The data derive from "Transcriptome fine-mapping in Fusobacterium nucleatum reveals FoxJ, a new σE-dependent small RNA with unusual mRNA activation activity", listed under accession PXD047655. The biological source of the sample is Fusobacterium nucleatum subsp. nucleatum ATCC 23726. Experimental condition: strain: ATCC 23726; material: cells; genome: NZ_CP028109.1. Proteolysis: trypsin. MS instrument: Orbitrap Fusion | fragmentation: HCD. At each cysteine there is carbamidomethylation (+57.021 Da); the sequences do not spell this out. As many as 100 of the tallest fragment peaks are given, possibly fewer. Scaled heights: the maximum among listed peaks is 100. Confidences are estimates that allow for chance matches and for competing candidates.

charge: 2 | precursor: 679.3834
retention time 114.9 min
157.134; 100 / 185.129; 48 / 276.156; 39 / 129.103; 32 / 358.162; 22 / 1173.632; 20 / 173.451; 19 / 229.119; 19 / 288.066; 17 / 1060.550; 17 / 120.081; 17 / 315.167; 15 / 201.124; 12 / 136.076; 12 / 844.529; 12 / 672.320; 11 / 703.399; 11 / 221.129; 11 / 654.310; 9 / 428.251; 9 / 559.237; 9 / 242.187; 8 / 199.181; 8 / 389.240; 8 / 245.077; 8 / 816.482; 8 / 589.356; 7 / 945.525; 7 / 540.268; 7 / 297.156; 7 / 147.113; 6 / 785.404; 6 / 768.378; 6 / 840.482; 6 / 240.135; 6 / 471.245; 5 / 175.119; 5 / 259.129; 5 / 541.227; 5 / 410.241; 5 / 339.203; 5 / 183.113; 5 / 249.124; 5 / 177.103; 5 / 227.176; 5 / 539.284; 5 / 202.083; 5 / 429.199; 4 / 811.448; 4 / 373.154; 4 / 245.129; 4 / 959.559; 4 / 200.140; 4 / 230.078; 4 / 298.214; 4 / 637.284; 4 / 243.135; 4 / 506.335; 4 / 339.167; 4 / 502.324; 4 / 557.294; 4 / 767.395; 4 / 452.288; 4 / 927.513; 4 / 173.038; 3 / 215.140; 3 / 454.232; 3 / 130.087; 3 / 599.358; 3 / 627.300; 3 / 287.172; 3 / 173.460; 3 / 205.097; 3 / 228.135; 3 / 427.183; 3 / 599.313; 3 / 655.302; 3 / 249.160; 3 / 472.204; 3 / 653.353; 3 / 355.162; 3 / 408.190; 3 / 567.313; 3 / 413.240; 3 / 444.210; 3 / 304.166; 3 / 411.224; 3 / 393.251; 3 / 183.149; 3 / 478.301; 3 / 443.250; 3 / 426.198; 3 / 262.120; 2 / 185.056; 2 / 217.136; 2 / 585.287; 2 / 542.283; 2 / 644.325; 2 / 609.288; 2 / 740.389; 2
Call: AILDEINSLIKE (confidence 0.99)
Mods: none
Formula: C60H104N14O21
Calculated mass: 1356.7500 Da
Precursor mass error: +1.6 ppm
Matched intensity: 44%
Protein match: Hydrid cluster protein-associated redox disulfide domain protein (HMPREF0397_0648, D5RBR3)
Location: 53-64
Measured neutral mass: 1356.752 Da
Stretches of unproven order: A1-I2, K11-E12
Matched peaks: a2 157.13 | b2 185.13 | y2-NH3 259.13 | y2 276.16 | internal-INS-H2O 297.16 | b3 298.21 | internal-INS 315.17 | internal-LDE 358.16 | y3 389.24 | b4 413.24 | internal-INSL 428.25 | internal-EINS 444.21 | internal-ILDE 471.25 | internal-DEIN 472.20 | y4 502.32 | b5 542.28 | y5 589.36 | y6 703.40 | y7 816.48 | y8-H2O 927.51 | y8 945.53 | y9 1060.55 | y10 1173.63